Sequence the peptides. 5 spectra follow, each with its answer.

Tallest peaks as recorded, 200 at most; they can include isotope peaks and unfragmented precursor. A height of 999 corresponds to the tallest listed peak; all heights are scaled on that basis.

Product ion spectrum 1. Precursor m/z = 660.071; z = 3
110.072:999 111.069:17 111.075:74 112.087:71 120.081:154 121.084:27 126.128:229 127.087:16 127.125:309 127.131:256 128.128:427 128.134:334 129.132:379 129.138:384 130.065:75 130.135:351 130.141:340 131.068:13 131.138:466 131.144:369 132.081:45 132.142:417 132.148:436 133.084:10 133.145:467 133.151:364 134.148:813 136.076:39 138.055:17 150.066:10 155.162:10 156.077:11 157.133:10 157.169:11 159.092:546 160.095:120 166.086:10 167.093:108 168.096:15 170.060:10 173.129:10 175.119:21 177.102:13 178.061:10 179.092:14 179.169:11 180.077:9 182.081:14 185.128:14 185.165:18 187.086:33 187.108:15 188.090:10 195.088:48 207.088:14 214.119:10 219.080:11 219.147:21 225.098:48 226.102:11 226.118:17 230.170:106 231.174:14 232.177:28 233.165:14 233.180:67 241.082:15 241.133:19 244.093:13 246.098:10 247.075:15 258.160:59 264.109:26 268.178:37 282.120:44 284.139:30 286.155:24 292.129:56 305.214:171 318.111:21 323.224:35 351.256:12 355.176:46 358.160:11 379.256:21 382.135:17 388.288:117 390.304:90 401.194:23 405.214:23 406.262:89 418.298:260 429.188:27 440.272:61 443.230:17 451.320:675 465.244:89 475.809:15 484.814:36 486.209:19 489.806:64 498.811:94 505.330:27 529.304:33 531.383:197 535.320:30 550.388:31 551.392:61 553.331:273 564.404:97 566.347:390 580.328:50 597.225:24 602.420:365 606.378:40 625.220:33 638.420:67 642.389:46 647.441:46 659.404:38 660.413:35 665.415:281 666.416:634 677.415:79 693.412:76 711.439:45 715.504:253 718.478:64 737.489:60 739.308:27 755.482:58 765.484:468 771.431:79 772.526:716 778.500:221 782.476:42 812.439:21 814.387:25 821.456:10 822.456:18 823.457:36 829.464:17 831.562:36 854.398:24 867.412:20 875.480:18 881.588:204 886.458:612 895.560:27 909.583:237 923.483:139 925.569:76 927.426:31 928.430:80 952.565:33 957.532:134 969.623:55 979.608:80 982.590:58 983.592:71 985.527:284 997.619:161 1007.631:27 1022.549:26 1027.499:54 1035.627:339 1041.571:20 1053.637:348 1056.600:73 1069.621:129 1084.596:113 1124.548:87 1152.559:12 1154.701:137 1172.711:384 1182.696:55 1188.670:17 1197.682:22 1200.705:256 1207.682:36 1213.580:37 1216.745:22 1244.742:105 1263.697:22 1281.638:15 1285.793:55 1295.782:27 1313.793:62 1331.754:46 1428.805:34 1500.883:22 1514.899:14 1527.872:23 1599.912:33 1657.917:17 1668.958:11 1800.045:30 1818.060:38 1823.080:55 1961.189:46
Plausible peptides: {"(+304.21)-IIALGHSGFIVDK(+304.21)": "very strong, 99%"}
Share of listed intensity explained: 64%
Cleavages seen: 12 of 12
What each peak is: [(451.320, "y1"), (566.347, "y2"), (665.415, "y3"), (778.500, "y4"), (925.569, "y5"), (982.590, "y6"), (1069.621, "y7"), (535.320, "y7++"), (1263.697, "y9"), (418.298, "b1"), (531.383, "b2"), (602.420, "b3"), (715.504, "b4"), (772.526, "b5"), (909.583, "b6"), (498.811, "b7++"), (1053.637, "b8"), (1200.705, "b9"), (1313.793, "b10"), (1527.872, "b12"), (1188.670, "y8-H2O"), (489.806, "b7-H2O++"), (1035.627, "b8-H2O"), (1182.696, "b9-H2O"), (1295.782, "b10-H2O"), (390.304, "a1"), (881.588, "a6"), (1172.711, "a9"), (1285.793, "a10"), (157.133, "internal IA-CO"), (167.093, "internal GH-CO"), (185.128, "internal IA"), (195.088, "internal GH"), (207.088, "internal HS-H2O"), (225.098, "internal HS"), (264.109, "internal GHS-H2O"), (282.120, "internal GHS"), (292.129, "internal SGF"), (405.214, "internal SGFI"), (429.188, "internal HSGF"), (110.072, "imm. H"), (120.081, "imm. F"), (305.214, "cleaved tag"), (126.128, "reporter ion"), (127.125, "reporter ion"), (127.131, "reporter ion"), (128.128, "reporter ion"), (128.134, "reporter ion"), (129.132, "reporter ion"), (129.138, "reporter ion"), (130.135, "reporter ion"), (130.141, "reporter ion"), (131.138, "reporter ion"), (131.144, "reporter ion"), (132.142, "reporter ion"), (132.148, "reporter ion"), (133.145, "reporter ion"), (133.151, "reporter ion"), (134.148, "reporter ion"), (111.075, "imm. H M+1"), (121.084, "imm. F M+1"), (168.096, "internal GH-CO M+1"), (226.102, "internal HS M+1"), (983.592, "y6 M+1")]

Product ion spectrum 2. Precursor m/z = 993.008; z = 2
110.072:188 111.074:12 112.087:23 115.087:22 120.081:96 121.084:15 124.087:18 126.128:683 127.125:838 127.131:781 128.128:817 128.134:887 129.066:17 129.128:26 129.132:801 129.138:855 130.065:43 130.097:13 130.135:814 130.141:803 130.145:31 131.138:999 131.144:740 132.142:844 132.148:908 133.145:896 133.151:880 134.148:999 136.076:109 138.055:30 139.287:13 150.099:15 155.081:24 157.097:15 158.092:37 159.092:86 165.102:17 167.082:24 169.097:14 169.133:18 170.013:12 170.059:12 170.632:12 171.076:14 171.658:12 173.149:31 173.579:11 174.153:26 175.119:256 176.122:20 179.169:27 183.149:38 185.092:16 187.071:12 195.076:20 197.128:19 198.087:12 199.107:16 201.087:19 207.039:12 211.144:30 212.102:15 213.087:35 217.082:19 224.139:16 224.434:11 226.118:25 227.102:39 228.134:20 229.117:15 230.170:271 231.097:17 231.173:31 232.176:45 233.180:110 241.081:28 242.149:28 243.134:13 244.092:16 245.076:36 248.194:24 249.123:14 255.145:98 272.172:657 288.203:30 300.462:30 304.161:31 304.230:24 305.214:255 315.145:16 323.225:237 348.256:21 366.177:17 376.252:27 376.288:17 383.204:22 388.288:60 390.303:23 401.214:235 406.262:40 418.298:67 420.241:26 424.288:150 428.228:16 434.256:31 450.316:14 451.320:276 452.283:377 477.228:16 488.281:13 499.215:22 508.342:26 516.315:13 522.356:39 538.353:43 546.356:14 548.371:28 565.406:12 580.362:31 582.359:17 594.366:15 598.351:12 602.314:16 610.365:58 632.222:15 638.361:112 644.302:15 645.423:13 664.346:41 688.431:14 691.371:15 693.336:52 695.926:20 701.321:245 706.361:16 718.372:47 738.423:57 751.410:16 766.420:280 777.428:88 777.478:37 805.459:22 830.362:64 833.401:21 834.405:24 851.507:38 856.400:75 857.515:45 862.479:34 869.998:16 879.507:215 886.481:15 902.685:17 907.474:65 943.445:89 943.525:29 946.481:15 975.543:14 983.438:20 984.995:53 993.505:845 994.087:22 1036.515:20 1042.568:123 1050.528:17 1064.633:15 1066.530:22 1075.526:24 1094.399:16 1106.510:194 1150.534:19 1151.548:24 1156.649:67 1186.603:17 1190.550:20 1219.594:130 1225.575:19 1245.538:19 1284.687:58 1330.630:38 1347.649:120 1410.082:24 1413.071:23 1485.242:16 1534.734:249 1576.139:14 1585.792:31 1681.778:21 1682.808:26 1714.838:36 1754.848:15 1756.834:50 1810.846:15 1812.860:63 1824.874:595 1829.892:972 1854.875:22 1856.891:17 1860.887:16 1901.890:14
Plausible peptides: {"(+304.21)-FWQIYIEGQDEPR": "very strong, 99%"}
Share of listed intensity explained: 72%
Cleavages seen: 11 of 12
What each peak is: [(175.119, "y1"), (272.172, "y2"), (401.214, "y3"), (644.302, "y5"), (701.321, "y6"), (830.362, "y7"), (943.445, "y8"), (1106.510, "y9"), (1219.594, "y10"), (1347.649, "y11"), (452.283, "b1"), (638.361, "b2"), (766.420, "b3"), (879.507, "b4"), (1042.568, "b5"), (1284.687, "b7"), (158.092, "y1-NH3"), (255.145, "y2-NH3"), (383.204, "y3-H2O"), (499.215, "y4-NH3"), (1330.630, "y11-NH3"), (862.479, "b4-NH3"), (424.288, "a1"), (610.365, "a2"), (738.423, "a3"), (851.507, "a4"), (187.071, "internal EG"), (199.107, "internal EP-CO"), (217.082, "internal DE-CO"), (227.102, "internal EP"), (242.149, "internal QI"), (243.134, "internal IE"), (244.092, "internal QD"), (245.076, "internal DE"), (315.145, "internal WQ"), (428.228, "internal WQI"), (112.087, "imm. R-NH3"), (120.081, "imm. F"), (136.076, "imm. Y"), (159.092, "imm. W"), (305.214, "cleaved tag"), (126.128, "reporter ion"), (127.125, "reporter ion"), (127.131, "reporter ion"), (128.128, "reporter ion"), (128.134, "reporter ion"), (129.128, "reporter ion"), (129.132, "reporter ion"), (129.138, "reporter ion"), (130.135, "reporter ion"), (130.141, "reporter ion"), (130.145, "reporter ion"), (131.138, "reporter ion"), (131.144, "reporter ion"), (132.142, "reporter ion"), (132.148, "reporter ion"), (133.145, "reporter ion"), (133.151, "reporter ion"), (134.148, "reporter ion"), (121.084, "imm. F M+1"), (176.122, "y1 M+1")]

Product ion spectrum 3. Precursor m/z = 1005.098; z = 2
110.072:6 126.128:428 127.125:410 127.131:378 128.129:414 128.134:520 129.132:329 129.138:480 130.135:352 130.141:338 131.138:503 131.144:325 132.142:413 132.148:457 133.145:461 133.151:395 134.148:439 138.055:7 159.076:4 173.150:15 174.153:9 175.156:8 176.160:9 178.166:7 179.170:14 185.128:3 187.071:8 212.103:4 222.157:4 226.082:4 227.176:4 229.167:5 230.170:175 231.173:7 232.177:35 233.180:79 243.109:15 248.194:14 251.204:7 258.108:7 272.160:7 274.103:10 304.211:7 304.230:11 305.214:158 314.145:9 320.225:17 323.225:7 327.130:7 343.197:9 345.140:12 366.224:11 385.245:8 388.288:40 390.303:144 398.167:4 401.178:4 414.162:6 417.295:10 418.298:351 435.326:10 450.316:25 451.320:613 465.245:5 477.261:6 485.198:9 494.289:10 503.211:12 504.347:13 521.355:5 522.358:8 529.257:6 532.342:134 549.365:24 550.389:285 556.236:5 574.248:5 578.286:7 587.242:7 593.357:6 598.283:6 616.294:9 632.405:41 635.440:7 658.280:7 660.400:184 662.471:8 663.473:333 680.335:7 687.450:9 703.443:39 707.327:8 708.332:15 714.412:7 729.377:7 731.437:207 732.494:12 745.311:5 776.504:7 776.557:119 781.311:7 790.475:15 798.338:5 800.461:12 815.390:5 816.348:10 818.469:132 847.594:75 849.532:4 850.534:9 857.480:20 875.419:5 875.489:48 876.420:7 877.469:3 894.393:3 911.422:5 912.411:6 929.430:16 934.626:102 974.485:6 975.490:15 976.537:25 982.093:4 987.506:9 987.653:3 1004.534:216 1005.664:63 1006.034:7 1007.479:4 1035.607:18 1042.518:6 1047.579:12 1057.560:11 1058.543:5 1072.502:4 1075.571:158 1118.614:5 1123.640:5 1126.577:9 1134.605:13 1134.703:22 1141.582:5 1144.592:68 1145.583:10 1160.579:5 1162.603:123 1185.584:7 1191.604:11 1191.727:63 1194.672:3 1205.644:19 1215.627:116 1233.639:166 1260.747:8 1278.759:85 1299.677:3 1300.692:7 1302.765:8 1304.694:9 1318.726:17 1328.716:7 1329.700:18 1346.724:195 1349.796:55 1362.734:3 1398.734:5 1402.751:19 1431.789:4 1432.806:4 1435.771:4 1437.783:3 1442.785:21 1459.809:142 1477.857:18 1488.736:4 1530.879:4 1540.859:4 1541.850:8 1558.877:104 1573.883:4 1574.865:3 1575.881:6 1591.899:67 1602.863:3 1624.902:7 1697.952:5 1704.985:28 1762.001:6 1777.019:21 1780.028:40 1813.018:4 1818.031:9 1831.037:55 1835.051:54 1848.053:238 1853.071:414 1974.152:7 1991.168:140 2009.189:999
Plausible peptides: {"(+304.21)-INQASGEASAILVK(+304.21)": "very strong, 99%"}
Share of listed intensity explained: 84%
Cleavages seen: 12 of 13
What each peak is: [(451.320, "y1"), (550.389, "y2"), (663.473, "y3"), (776.557, "y4"), (847.594, "y5"), (934.626, "y6"), (1134.703, "y8"), (1191.727, "y9"), (1278.759, "y10"), (1349.796, "y11"), (1477.857, "y12"), (1591.899, "y13"), (418.298, "b1"), (532.342, "b2"), (660.400, "b3"), (731.437, "b4"), (818.469, "b5"), (875.489, "b6"), (1075.571, "b8"), (1162.603, "b9"), (1233.639, "b10"), (1346.724, "b11"), (1459.809, "b12"), (1558.877, "b13"), (987.653, "y7-H2O"), (1260.747, "y10-H2O"), (1573.883, "y13-H2O"), (1574.865, "y13-NH3"), (714.412, "b4-NH3"), (800.461, "b5-H2O"), (857.480, "b6-H2O"), (987.506, "b7-NH3"), (1057.560, "b8-H2O"), (1058.543, "b8-NH3"), (1144.592, "b9-H2O"), (1215.627, "b10-H2O"), (1328.716, "b11-H2O"), (1329.700, "b11-NH3"), (1442.785, "b12-NH3"), (1540.859, "b13-H2O"), (1541.850, "b13-NH3"), (390.303, "a1"), (504.347, "a2"), (632.405, "a3"), (703.443, "a4"), (790.475, "a5"), (1047.579, "a8"), (1134.605, "a9"), (1205.644, "a10"), (1318.726, "a11"), (1530.879, "a13"), (2009.189, "precursor"), (159.076, "internal AS"), (185.128, "internal AI"), (187.071, "internal GE"), (227.176, "internal IL"), (243.109, "internal NQ"), (258.108, "internal GEA"), (272.160, "internal SAI"), (274.103, "internal SGE"), (314.145, "internal NQA"), (343.197, "internal ASAI"), (345.140, "internal ASGE"), (385.245, "internal SAIL"), (401.178, "internal NQAS"), (305.214, "cleaved tag"), (126.128, "reporter ion"), (127.125, "reporter ion"), (127.131, "reporter ion"), (128.129, "reporter ion"), (128.134, "reporter ion"), (129.132, "reporter ion"), (129.138, "reporter ion"), (130.135, "reporter ion"), (130.141, "reporter ion"), (131.138, "reporter ion"), (131.144, "reporter ion"), (132.142, "reporter ion"), (132.148, "reporter ion"), (133.145, "reporter ion"), (133.151, "reporter ion"), (134.148, "reporter ion"), (1575.881, "y13-NH3 M+1")]

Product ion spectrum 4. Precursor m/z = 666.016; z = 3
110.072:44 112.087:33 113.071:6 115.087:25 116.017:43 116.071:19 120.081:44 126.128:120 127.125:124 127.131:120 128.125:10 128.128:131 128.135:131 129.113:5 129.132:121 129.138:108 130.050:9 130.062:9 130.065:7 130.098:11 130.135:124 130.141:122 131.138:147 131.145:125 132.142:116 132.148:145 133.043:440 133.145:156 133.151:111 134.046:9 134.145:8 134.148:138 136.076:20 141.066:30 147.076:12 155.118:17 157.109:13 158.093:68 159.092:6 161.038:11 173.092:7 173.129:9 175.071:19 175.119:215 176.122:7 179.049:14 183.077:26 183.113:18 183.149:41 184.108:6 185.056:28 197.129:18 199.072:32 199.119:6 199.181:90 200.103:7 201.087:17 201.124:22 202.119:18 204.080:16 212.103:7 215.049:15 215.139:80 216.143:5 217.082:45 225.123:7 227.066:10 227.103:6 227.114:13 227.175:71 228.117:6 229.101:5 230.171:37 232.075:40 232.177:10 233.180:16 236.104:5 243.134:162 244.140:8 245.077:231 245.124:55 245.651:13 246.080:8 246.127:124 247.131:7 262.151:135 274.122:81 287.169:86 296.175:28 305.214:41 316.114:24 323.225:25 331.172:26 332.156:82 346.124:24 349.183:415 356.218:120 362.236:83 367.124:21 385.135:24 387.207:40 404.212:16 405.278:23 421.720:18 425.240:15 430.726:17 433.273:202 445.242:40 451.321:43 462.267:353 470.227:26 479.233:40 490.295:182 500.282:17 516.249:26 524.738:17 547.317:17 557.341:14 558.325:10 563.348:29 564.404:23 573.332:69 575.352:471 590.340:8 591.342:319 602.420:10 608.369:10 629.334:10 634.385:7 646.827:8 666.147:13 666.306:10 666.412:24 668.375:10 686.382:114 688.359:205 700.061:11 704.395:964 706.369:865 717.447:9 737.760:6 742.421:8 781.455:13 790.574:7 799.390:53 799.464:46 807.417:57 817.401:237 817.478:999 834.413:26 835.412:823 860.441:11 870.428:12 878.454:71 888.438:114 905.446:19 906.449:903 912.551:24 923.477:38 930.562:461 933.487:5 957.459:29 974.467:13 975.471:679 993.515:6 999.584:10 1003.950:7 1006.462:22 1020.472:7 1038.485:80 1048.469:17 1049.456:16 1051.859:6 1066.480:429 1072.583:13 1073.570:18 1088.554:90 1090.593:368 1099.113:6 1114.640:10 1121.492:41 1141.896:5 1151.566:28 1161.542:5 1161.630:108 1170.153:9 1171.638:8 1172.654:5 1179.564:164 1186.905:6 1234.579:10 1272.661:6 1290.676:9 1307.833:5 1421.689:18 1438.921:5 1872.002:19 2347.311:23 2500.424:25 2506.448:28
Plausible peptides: {"(+304.21)-GAGTDEAC(+57.02)LIEILSSR": "very strong, 99%"}
Share of listed intensity explained: 85%
Cleavages seen: 15 of 15
What each peak is: [(175.119, "y1"), (262.151, "y2"), (349.183, "y3"), (462.267, "y4"), (575.352, "y5"), (704.395, "y6"), (817.478, "y7"), (930.562, "y8"), (1090.593, "y9"), (1161.630, "y10"), (1290.676, "y11"), (362.236, "b1"), (433.273, "b2"), (490.295, "b3"), (591.342, "b4"), (706.369, "b5"), (835.412, "b6"), (906.449, "b7"), (1066.480, "b8"), (1179.564, "b9"), (1421.689, "b11"), (157.109, "y1-H2O"), (158.093, "y1-NH3"), (244.140, "y2-H2O"), (245.124, "y2-NH3"), (331.172, "y3-H2O"), (332.156, "y3-NH3"), (445.242, "y4-NH3"), (557.341, "y5-H2O"), (558.325, "y5-NH3"), (686.382, "y6-H2O"), (799.464, "y7-H2O"), (912.551, "y8-H2O"), (1072.583, "y9-H2O"), (1073.570, "y9-NH3"), (1272.661, "y11-H2O"), (573.332, "b4-H2O"), (688.359, "b5-H2O"), (817.401, "b6-H2O"), (888.438, "b7-H2O"), (1048.469, "b8-H2O"), (405.278, "a2"), (563.348, "a4"), (807.417, "a6"), (878.454, "a7"), (1038.485, "a8"), (1151.566, "a9"), (147.076, "internal SS-CO"), (173.092, "internal EA-CO"), (173.129, "internal LS-CO"), (175.071, "internal SS"), (183.077, "internal EA-H2O"), (183.113, "internal LS-H2O"), (199.072, "internal TD-H2O"), (199.181, "internal LI-CO"), (201.087, "internal EA"), (201.124, "internal LS"), (204.080, "internal AC(+57.02)-CO"), (215.139, "internal IE-CO"), (217.082, "internal TD"), (225.123, "internal IE-H2O"), (227.066, "internal DE-H2O"), (227.175, "internal LI"), (232.075, "internal AC(+57.02)"), (243.134, "internal IE"), (245.077, "internal DE"), (246.127, "internal C(+57.02)L-CO"), (274.122, "internal C(+57.02)L"), (316.114, "internal DEA"), (346.124, "internal TDE"), (356.218, "internal LIE"), (387.207, "internal C(+57.02)LI"), (516.249, "internal C(+57.02)LIE"), (112.087, "imm. R-NH3"), (129.113, "imm. R"), (133.043, "imm. C(cam)"), (305.214, "cleaved tag"), (126.128, "reporter ion"), (127.125, "reporter ion"), (127.131, "reporter ion"), (128.125, "reporter ion"), (128.128, "reporter ion"), (128.135, "reporter ion"), (129.132, "reporter ion"), (129.138, "reporter ion"), (130.135, "reporter ion"), (130.141, "reporter ion"), (131.138, "reporter ion"), (131.145, "reporter ion"), (132.142, "reporter ion"), (132.148, "reporter ion"), (133.145, "reporter ion"), (133.151, "reporter ion"), (134.145, "reporter ion"), (134.148, "reporter ion"), (134.046, "imm. C(cam) M+1"), (176.122, "y1 M+1"), (216.143, "internal IE-CO M+1"), (246.080, "internal DE M+1"), (247.131, "internal C(+57.02)L-CO M+1")]

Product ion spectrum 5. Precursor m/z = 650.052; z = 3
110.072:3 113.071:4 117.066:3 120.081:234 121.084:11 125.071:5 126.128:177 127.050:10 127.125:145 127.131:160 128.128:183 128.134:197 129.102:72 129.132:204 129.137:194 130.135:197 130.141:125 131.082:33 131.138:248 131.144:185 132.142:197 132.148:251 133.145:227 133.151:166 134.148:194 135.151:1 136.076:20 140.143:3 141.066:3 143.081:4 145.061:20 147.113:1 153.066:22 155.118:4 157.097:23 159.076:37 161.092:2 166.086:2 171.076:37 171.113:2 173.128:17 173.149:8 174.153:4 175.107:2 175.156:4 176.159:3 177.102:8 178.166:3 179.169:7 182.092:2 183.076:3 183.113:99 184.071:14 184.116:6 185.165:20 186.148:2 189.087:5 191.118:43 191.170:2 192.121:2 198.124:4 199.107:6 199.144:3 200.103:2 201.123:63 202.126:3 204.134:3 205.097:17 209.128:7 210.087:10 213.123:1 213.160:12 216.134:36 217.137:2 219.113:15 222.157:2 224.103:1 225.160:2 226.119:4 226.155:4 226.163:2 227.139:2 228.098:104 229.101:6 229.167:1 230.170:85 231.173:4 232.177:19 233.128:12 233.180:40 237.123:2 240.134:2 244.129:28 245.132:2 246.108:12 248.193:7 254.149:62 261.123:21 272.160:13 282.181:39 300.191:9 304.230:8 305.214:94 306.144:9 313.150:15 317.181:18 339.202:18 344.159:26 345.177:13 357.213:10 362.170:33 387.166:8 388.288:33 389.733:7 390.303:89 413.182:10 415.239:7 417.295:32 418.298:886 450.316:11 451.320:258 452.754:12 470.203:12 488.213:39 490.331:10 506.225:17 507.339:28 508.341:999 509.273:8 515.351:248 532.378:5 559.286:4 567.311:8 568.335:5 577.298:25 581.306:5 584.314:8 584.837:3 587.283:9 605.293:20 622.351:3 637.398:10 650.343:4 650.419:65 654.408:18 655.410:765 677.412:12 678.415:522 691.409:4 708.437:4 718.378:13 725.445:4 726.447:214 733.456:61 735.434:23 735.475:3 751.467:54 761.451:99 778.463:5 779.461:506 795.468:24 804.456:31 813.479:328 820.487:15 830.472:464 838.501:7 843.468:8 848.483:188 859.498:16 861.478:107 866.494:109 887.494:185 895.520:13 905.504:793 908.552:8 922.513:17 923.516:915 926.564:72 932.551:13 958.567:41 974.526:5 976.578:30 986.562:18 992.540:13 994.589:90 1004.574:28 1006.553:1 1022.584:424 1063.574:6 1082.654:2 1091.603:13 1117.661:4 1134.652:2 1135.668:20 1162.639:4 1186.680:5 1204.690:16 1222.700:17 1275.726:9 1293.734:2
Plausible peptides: {"(+304.21)-LPYTSGVISAFGK(+304.21)": "very strong, 99%"}
Share of listed intensity explained: 86%
Cleavages seen: 12 of 12
What each peak is: [(451.320, "y1"), (226.163, "y1++"), (508.341, "y2"), (655.410, "y3"), (726.447, "y4"), (813.479, "y5"), (926.564, "y6"), (1082.654, "y8"), (418.298, "b1"), (515.351, "b2"), (678.415, "b3"), (779.461, "b4"), (866.494, "b5"), (923.516, "b6"), (1022.584, "b7"), (1135.668, "b8"), (1222.700, "b9"), (1293.734, "b10"), (490.331, "y2-H2O"), (637.398, "y3-H2O"), (708.437, "y4-H2O"), (795.468, "y5-H2O"), (908.552, "y6-H2O"), (761.451, "b4-H2O"), (848.483, "b5-H2O"), (905.504, "b6-H2O"), (1004.574, "b7-H2O"), (1117.661, "b8-H2O"), (1204.690, "b9-H2O"), (1275.726, "b10-H2O"), (390.303, "a1"), (751.467, "a4"), (838.501, "a5"), (895.520, "a6"), (994.589, "a7"), (117.066, "internal SG-CO"), (127.050, "internal SG-H2O"), (129.102, "internal GV-CO"), (131.082, "internal SA-CO"), (141.066, "internal SA-H2O"), (145.061, "internal SG"), (157.097, "internal GV"), (159.076, "internal SA"), (161.092, "internal TS-CO"), (171.076, "internal TS-H2O"), (173.128, "internal IS-CO"), (177.102, "internal FG-CO"), (183.113, "internal IS-H2O"), (185.165, "internal VI-CO"), (189.087, "internal TS"), (191.118, "internal AF-CO"), (201.123, "internal IS"), (205.097, "internal FG"), (213.160, "internal VI"), (219.113, "internal AF"), (226.119, "internal SGV-H2O"), (228.098, "internal TSG-H2O"), (233.128, "internal PY-CO"), (244.129, "internal SGV"), (246.108, "internal TSG"), (254.149, "internal ISA-H2O"), (261.123, "internal PY"), (272.160, "internal ISA"), (282.181, "internal VIS-H2O"), (300.191, "internal VIS"), (306.144, "internal SAF"), (344.159, "internal PYT-H2O"), (345.177, "internal TSGV"), (357.213, "internal SGVI"), (362.170, "internal PYT"), (506.225, "internal PYTSG"), (605.293, "internal PYTSGV"), (120.081, "imm. F"), (136.076, "imm. Y"), (305.214, "cleaved tag"), (126.128, "reporter ion"), (127.125, "reporter ion"), (127.131, "reporter ion"), (128.128, "reporter ion"), (128.134, "reporter ion"), (129.132, "reporter ion"), (129.137, "reporter ion"), (130.135, "reporter ion"), (130.141, "reporter ion"), (131.138, "reporter ion"), (131.144, "reporter ion"), (132.142, "reporter ion"), (132.148, "reporter ion"), (133.145, "reporter ion"), (133.151, "reporter ion"), (134.148, "reporter ion"), (135.151, "reporter ion"), (121.084, "imm. F M+1"), (184.116, "internal IS-H2O M+1"), (192.121, "internal AF-CO M+1"), (202.126, "internal IS M+1"), (229.101, "internal TSG-H2O M+1"), (245.132, "internal SGV M+1")]

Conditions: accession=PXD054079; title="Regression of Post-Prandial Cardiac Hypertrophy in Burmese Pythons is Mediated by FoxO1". Species sampled: Python bivittatus. The digestion used trypsin. The mass spectrometer was Q Exactive HF-X. Where isotope peaks gave a fragment's charge, it was converted to its singly charged m/z.